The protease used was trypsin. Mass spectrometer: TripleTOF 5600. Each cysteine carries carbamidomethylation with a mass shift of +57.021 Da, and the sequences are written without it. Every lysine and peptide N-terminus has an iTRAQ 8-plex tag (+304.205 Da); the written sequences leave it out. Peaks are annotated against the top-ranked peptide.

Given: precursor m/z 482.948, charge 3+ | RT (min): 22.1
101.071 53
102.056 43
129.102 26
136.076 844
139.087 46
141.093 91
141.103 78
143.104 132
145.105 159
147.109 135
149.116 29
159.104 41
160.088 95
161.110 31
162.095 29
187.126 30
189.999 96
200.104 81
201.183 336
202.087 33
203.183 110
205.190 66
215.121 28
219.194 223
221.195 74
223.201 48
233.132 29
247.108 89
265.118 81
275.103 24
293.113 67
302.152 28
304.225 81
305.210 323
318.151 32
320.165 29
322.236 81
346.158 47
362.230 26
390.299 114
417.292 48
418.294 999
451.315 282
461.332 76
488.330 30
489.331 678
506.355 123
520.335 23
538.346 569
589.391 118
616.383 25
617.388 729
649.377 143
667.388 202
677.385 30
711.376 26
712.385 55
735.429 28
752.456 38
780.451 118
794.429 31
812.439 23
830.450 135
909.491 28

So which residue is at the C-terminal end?
Lysine (K)

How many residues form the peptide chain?
Length: 7 residues.

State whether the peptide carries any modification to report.
The answer is no.

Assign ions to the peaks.
451.315 [y1] | 538.346 [y2] | 667.388 [y3] | 830.450 [y4] | 418.294 [b1] | 489.331 [b2] | 617.388 [b3] | 780.451 [b4] | 909.491 [b5] | 520.335 [y2-H2O] | 649.377 [y3-H2O] | 812.439 [y4-H2O] | 390.299 [a1] | 461.332 [a2] | 589.391 [a3] | 752.456 [a4] | 265.118 [internal YE-CO] | 275.103 [internal YE-H2O] | 293.113 [internal YE] | 101.071 [immonium Q] | 102.056 [immonium E] | 136.076 [immonium Y] | 305.210 [tag ion]

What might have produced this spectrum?
LAQYESK, probability 99%

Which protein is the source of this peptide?
Elongation factor 1-beta (Eef1b, O70251), residues 123 to 129; number of other genes with the same peptide: 1.